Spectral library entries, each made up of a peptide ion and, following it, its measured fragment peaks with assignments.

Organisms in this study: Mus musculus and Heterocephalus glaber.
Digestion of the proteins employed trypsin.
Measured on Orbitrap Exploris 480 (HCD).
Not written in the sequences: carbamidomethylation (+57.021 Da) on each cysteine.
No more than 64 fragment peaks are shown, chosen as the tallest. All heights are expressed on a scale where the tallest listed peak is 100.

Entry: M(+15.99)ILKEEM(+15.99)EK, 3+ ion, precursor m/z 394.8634
    129.102 [100] y1-18
    546.289 [92]
    659.373 [91]
    227.953 [37]
    373.529 [31] parent-64(3+)
    352.199 [29]
    491.264 [27]
    681.277 [27] y5
    523.268 [23]
    304.163 [21]
    405.190 [19] y6(2+)
    169.134 [16]
    147.113 [16] y1
    466.724 [16]
    809.376 [15] y6
    197.165 [15]
    386.225 [14]
    233.132 [14] a2
    617.277 [14] y5-64
    461.733 [13] y7(2+)
    130.087 [13] y1-17
    385.725 [13]
    367.860 [13]
    114.091 [13]
    175.120 [13]
    433.208 [12]
    434.726 [11]
    663.265 [10] y5-18
    141.102 [10]
    669.355 [10]
    868.440 [10]
    349.179 [9]
    429.731 [9] y7-64(2+)
    423.191 [9] y3
    552.234 [8] y4
    227.922 [8]
    389.190 [8] parent-17(3+)
    280.167 [8]
    390.220 [7]
    514.765 [7]
    240.135 [7]
    488.241 [7]
    242.187 [6]
    534.212 [6]
    199.180 [6]
    346.194 [6]
    495.740 [6]
    120.081 [6]
    258.145 [6] y2-18
    932.417 [6]
    470.215 [5]
    528.283 [5]
    367.236 [5]
    376.701 [5]
    333.846 [5]
    396.674 [5] y6-17(2+)
    359.195 [5] y3-64
    381.216 [5]
    367.524 [5]
    309.192 [5]
    405.128 [5]
    275.175 [5]
    305.161 [5]
    518.266 [5]
Match confidence: 0.99

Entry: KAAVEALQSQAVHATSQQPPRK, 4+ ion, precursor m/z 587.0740
    497.321 [100] y4
    227.944 [82]
    570.325 [76] b6
    767.912 [43] y14(2+)
    823.427 [37] y7-17
    683.411 [31] b7
    575.312 [30] y10(2+)
    272.172 [29]
    129.103 [27] y1-18
    660.365 [25] y12(2+)
    831.948 [23] y15(2+)
    1012.551 [22] y9
    499.291 [21] b5
    941.525 [17] y8
    555.813 [17]
    811.465 [16] b8
    1149.628 [16] y10
    549.297 [15] b11(2+)
    216.099 [15] int QS
    359.241 [14]
    400.270 [14] y3
    759.400 [14] y14-17(2+)
    1150.617 [12]
    796.924 [11] b16(2+)
    370.241 [11] b4
    758.910 [11] y14-18(2+)
    824.443 [10]
    578.306 [10]
    553.298 [10] b6-17
    822.944 [10] y15-18(2+)
    715.873 [10] y13-17(2+)
    626.354 [9]
    175.119 [9]
    924.499 [9] y8-17
    724.889 [9] y13(2+) isotope
    832.940 [8]
    724.384 [8] y13(2+)
    561.296 [8]
Match confidence: 0.99

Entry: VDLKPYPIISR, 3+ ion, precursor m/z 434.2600
    845.489 [100] y7
    129.102 [68]
    375.235 [60] y3
    585.373 [47] y5
    488.320 [32] y4
    227.944 [25]
    716.397 [24] b6
    175.119 [13] y1
    262.152 [12] y2
    215.102 [11] b2
    293.190 [11] y5(2+)
    233.128 [10] int PY-28
    261.123 [10] int PY
    187.109 [8] a2
    589.336 [8]
    487.296 [8] y8(2+)
    183.149 [7] int PI-28
    201.123 [7] int IS
    234.146 [7]
    245.124 [7] y2-17
    389.217 [7] int KPY
    169.097 [6]
    748.438 [6] y6
    474.308 [5]
    242.187 [5] int LK
    136.076 [5] Imm-Y
    344.706 [5]
    568.349 [4] y5-17
    357.223 [4] y3-18
    325.698 [4]
    393.233 [4]
    454.267 [4] int DLKP
    115.087 [4]
    211.145 [4] int PI
    686.388 [4]
    553.336 [3] b5
    456.281 [3] b4
    423.249 [3] y7(2+)
    828.459 [3] y7-17
    288.097 [3]
    247.145 [3]
    417.215 [3]
    571.357 [3]
    617.328 [3]
    358.214 [2]
    645.325 [2]
    360.230 [2]
    601.342 [2]
    973.593 [2] y8
    143.117 [2]
    130.061 [2]
    470.305 [2] y4-18
    270.088 [2]
    227.178 [2] int II
    845.331 [2]
    158.093 [2] y1-17
    471.258 [2] int PYPI
    671.378 [2] int PYPIIS
    599.353 [2]
    574.346 [2]
    254.151 [1]
    475.250 [1]
    688.405 [1] a6
    201.067 [1]
Match confidence: 0.99